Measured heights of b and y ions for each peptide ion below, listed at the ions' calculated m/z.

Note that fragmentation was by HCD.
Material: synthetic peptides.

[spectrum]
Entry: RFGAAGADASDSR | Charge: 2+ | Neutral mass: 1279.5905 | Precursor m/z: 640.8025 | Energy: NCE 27
peak_mz    RA %       label
================================
175.119    3.29       y1
262.151    100.00     y2
503.272    0.97       b5
535.247    25.12      y5
746.358    26.44      b8
778.333    1.00       y8
817.395    1.70       b9
904.427    0.79       b10
920.407    0.74       y10
977.428    1.21       y11
1019.454   81.64      b11
1106.486   2.07       b12
1124.497   3.95       y12

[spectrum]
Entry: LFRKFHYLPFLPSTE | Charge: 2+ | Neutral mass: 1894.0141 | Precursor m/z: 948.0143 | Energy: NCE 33
peak_mz    RA %       label
================================
148.060    8.35       y1
249.108    30.49      y2
336.140    9.93       y3
417.261    4.60       b3
433.193    100.00     y4
496.777    3.99       b7++
546.277    13.78      y5
553.319    32.18      b8++
601.845    11.20      b9++
675.380    47.24      b10++
692.424    4.38       b5
731.922    33.47      b11++
780.448    2.98       b12++
790.398    13.27      y7
823.964    2.57       b13++
829.483    9.93       b6
903.482    2.17       y8
992.547    18.16      b7
1105.630   51.81      b8
1202.683   2.59       b9
1349.752   15.30      b10
1462.836   36.67      b11

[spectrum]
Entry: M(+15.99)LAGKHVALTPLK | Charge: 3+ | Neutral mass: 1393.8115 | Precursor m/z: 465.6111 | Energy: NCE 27
peak_mz    RA %       label
================================
147.113    24.88      y1
229.652    0.51       y4++
259.144    0.91       b5++
260.197    3.07       y2
261.127    17.64      b2
327.673    7.45       b6++
332.164    8.80       b3
357.250    31.40      y3
371.247    4.17       y7++
377.207    12.04      b7++
389.185    0.53       b4
412.726    9.69       b8++
439.777    23.74      y8++
458.297    12.62      y4
469.268    3.39       b9++
503.824    2.94       y9++
517.280    4.88       b5
519.792    15.10      b10++
532.335    19.57      y10++
567.853    100.00     y11++
571.381    18.29      y5
624.395    24.44      y12++
642.419    51.51      y6
654.339    6.20       b6
741.487    19.13      y7
753.408    0.79       b7
824.445    1.04       b8
878.546    7.84       y8
937.529    0.85       b9
1038.576   1.92       b10
1063.662   0.46       y10

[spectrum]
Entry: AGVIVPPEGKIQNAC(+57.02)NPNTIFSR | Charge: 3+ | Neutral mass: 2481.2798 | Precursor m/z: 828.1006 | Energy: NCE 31
peak_mz    RA %       label
================================
175.119    3.89       y1
228.134    18.93      b3
262.151    1.49       y2
341.218    22.53      b4
409.219    3.40       y3
417.727    1.89       y7++
440.287    8.29       b5
554.764    1.44       y9++
623.351    1.65       y5
834.447    11.49      y7
860.433    2.86       y15++
948.490    3.94       y8
973.481    11.48      y17++
1022.007   100.00     y18++
1071.542   7.47       y19++
1108.520   5.55       y9
1293.600   4.62       y11
1421.659   3.57       y12
1534.743   1.69       y13

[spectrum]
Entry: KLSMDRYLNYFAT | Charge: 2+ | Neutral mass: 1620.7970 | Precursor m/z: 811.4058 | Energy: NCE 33
peak_mz    RA %       label
================================
120.066    32.87      y1
191.103    23.49      y2
242.186    21.92      b2
338.171    5.39       y3
504.271    16.00      b8++
561.292    96.71      b9++
575.286    6.47       b5
642.824    100.00     b10++
716.358    37.19      b11++
731.387    10.98      b6
751.877    27.57      b12++
894.450    8.99       b7
1007.534   17.22      b8
1047.526   12.65      y8
1121.577   63.47      b9
1162.553   13.80      y9
1284.641   30.31      b10
1380.625   32.78      y11
1431.709   6.70       b11
1493.709   6.54       y12

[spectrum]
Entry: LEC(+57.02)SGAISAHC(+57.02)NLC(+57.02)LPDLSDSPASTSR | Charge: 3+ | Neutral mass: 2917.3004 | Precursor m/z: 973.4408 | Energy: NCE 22
peak_mz    RA %       label
================================
243.134    8.58       b2
403.165    5.91       b3
450.231    2.47       y4
616.791    59.28      y12++
650.774    3.11       b12++
673.333    13.02      y13++
705.353    14.60      y7
707.316    6.87       b13++
753.349    3.88       y14++
787.331    33.74      b14++
820.380    13.24      y8
843.873    29.17      b15++
892.400    1.92       b16++
907.412    30.32      y9
949.913    7.32       b17++
1006.455   6.13       b18++
1015.457   4.41       y18++
1020.496   10.82      y10
1026.467   2.78       b10
1049.971   3.11       b19++
1050.975   3.94       y19++
1094.491   17.54      y20++
1107.485   2.33       b20++
1135.523   6.09       y11
1151.001   9.94       b21++
1151.034   9.94       y21++
1186.552   3.03       y22++
1215.063   9.41       y23++
1232.575   100.00     y12
1258.579   15.00      y24++
1300.541   2.95       b12
1338.594   15.39      y25++
1345.659   11.21      y13
1413.625   7.17       b13
1505.690   3.63       y14
1573.656   6.60       b14
1686.740   18.19      b15

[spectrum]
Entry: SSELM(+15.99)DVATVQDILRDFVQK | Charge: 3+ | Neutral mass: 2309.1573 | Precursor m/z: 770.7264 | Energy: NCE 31
peak_mz    RA %       label
================================
147.113    12.74      y1
175.071    15.66      b2
261.158    1.74       y4++
275.171    17.86      y2
304.114    35.86      b3
374.240    6.03       y3
417.198    16.27      b4
521.308    11.66      y4
564.233    5.65       b5
631.349    8.20       y10++
636.335    2.52       y5
679.260    2.53       b6
680.883    8.29       y11++
731.407    27.69      y12++
766.925    100.00     y13++
792.436    6.49       y6
816.459    38.01      y14++
873.973    81.25      y15++
905.520    7.11       y7
947.491    64.65      y16++
1004.033   24.69      y17++
1018.604   7.09       y8
1068.554   8.31       y18++
1133.631   9.11       y9
1261.690   14.98      y10
1360.758   5.42       y11
1461.806   3.00       y12
1532.843   5.30       y13

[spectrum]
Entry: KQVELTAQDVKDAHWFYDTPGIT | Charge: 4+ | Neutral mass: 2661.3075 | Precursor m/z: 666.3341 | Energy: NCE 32
peak_mz    RA %       label
================================
120.066    100.00     y1
233.150    7.44       y2
257.161    5.22       b2
356.229    8.22       b3
387.224    8.93       y4
414.235    0.92       b11+++
449.753    1.13       b8++
485.272    4.97       b4
507.267    3.93       b9++
521.942    2.44       b14+++
556.801    1.29       b10++
583.969    7.28       b15+++
598.356    8.95       b5
632.992    9.28       b16+++
678.362    7.33       b12++
687.346    5.08       b17+++
699.404    7.06       b6
725.688    37.74      b18+++
726.688    8.31       y19+++
759.371    22.34      b19+++
770.441    6.81       b7
782.410    24.37      b14++
791.722    3.66       b20+++
810.729    19.32      b21+++
875.450    9.59       b15++
898.499    1.96       b8
948.984    10.86      b16++
1013.526   11.67      b9
1030.515   5.12       b17++
1088.029   14.69      b18++
1089.529   2.27       y19++
1112.595   3.25       b10
1138.553   11.91      b19++
1215.590   9.99       b21++

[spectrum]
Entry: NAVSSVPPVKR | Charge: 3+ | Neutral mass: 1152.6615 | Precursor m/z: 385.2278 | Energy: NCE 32
peak_mz    RA %       label
================================
175.119    19.71      y1
186.087    16.78      b2
250.171    10.91      y4++
285.156    9.63       b3
298.698    75.49      y5++
303.214    3.45       y2
348.232    2.97       y6++
372.188    0.63       b4
391.748    1.10       y7++
402.282    5.51       y3
435.264    5.26       y8++
484.798    0.70       y9++
499.335    47.31      y4
596.388    100.00     y5
695.456    4.76       y6
782.488    7.01       y7
869.520    7.52       y8

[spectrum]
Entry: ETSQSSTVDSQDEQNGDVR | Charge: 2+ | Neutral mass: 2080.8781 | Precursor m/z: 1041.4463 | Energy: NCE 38
peak_mz    RA %       label
================================
175.119    13.31      y1
231.098    7.93       b2
274.187    100.00     y2
318.130    5.00       b3
446.236    14.70      y4
560.279    6.35       y5
688.337    11.18      y6
817.380    9.33       y7
1060.465   6.06       y9
1147.497   22.62      y10
1262.524   26.76      y11
1361.593   9.89       y12
1549.672   5.92       y14
1636.704   6.60       y15